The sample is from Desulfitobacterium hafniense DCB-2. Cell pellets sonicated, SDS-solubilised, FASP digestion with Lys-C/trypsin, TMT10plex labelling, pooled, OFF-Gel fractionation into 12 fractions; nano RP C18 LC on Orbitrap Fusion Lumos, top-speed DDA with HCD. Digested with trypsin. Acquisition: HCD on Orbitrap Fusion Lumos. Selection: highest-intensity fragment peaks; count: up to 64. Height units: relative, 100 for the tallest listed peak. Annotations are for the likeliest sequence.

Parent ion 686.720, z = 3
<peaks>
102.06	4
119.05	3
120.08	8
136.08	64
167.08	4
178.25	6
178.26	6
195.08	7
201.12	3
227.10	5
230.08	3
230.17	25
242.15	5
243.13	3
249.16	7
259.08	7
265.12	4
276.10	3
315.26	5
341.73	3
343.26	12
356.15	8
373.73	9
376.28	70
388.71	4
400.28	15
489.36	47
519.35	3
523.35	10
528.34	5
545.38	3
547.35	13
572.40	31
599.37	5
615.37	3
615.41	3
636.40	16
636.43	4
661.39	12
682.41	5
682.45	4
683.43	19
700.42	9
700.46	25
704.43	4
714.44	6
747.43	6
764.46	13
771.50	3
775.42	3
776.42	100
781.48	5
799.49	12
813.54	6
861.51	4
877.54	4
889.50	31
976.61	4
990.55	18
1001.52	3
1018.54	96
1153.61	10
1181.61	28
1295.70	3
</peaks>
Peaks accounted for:
m/z 376.28: y1 +K(tmt)
m/z 489.36: y2 +I
m/z 636.40: y3 +M(ox)
m/z 764.46: y4 +Q
m/z 877.54: y5 +I
m/z 343.26: b1 +(tmt)-L
m/z 400.28: b2 +G
m/z 547.35: b3 +F
m/z 661.39: b4 +N
m/z 776.42: b5 +D
m/z 889.50: b6 +L
m/z 1018.54: b7 +E
m/z 1181.61: b8 +Y
m/z 572.40: y3-CH4SO
m/z 700.46: y4-CH4SO
m/z 747.43: y4-NH3
m/z 813.54: y5-CH4SO
m/z 976.61: y6-CH4SO
m/z 1001.52: b7-NH3
m/z 315.26: a1
m/z 519.35: a3
m/z 861.51: a6
m/z 990.55: a7
m/z 1153.61: a8
m/z 230.08: int(ND)
m/z 242.15: int(IQ)
m/z 243.13: int(LE)
m/z 276.10: int(QM(ox))
m/z 102.06: immonium E
m/z 120.08: immonium F
m/z 136.08: immonium Y
m/z 230.17: cleaved tag
What it could be:
1) (tmt)-LGFNDLEYIQM(ox)IK(tmt) (very high, 99%)
Matched intensity: 79% | Bonds covered: 12 of 12 | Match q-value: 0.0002 | Neutral mass: 2057.138 Da | Order taken from the database: none
Probable co-eluting peptide: (tmt)-GGALATVPEEAAQLFK(tmt) (3+, m/z 687.40): y2 523.35, b4 528.34, b5 599.37, y3 636.43, b6 700.42, b7 799.49